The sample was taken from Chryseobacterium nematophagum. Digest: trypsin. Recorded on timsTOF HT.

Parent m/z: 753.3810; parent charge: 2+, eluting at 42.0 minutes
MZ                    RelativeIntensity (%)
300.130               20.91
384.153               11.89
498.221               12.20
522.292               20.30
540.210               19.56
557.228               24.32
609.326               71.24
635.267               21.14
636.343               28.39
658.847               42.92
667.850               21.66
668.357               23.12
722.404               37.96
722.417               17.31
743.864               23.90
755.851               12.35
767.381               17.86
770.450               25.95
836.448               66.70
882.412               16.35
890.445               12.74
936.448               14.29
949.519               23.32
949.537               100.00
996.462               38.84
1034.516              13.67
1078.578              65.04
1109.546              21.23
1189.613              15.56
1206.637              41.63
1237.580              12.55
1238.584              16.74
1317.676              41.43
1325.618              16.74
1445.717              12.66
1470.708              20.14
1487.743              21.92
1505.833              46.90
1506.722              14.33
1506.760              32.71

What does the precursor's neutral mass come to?
The expression (m/z − 1.00728) × 2 evaluates to 1504.747 Da.

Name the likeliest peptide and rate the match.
{"GNQQEINLSFVEK": "99%"}

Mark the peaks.
y4 at 522.292; y5 at 609.326; y6 at 722.404; y7 at 836.448; y8 at 949.537; y9 at 1078.578; y10 at 1206.637; y11++ at 667.850; b3 at 300.130; b5 at 557.228; y10-NH3 at 1189.613; y11-NH3 at 1317.676; y11-H2O++ at 658.847; b5-NH3 at 540.210; y11++ iso1 at 668.357

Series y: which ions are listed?
y4, y5, y6, y7, y8, y9, y10 and y11.

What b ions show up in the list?
b3 and b5.

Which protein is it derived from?
T9SS C-terminal target domain-containing protein (D1632_13610, A0A3M7L9H3), residues 246 to 258.